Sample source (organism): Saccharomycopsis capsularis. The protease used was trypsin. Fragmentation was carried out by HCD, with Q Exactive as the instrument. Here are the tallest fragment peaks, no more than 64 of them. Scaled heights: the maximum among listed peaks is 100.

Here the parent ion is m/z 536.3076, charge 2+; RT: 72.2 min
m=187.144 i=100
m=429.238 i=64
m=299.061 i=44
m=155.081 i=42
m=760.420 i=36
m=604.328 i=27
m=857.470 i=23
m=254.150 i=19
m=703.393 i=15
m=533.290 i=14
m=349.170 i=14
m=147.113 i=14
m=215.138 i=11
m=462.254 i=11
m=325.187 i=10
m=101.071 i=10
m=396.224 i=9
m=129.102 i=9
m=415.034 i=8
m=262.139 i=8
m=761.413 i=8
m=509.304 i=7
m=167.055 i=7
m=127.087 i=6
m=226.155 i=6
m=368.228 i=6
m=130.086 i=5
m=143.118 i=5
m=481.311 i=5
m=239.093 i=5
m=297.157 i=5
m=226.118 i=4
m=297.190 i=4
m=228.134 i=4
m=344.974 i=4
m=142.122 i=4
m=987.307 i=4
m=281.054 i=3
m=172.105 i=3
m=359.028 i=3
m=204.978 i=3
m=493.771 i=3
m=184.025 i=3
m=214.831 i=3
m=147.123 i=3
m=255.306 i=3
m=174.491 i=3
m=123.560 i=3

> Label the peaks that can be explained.
m/z 147.113: y1
m/z 262.139: y2
m/z 349.170: y3
m/z 462.254: y4
m/z 533.290: y5
m/z 604.328: y6
m/z 703.393: y7
m/z 760.420: y8
m/z 857.470: y9
m/z 429.238: y9^2
m/z 215.138: b2
m/z 129.102: y1-H2O
m/z 130.086: y1-NH3
m/z 187.144: a2
m/z 127.087: PG-CO internal
m/z 155.081: PG internal
m/z 228.134: GVA internal
m/z 254.150: PGV internal
m/z 325.187: PGVA internal
m/z 396.224: PGVAA internal
m/z 509.304: PGVAAL internal

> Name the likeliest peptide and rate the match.
TLPGVAALSDK, probability 0.99

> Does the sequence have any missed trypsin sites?
The peptide contains none.

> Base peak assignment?
At m/z 187.144 the ion is a2, which denotes the first 2 residues (TL), charge 1+, minus CO.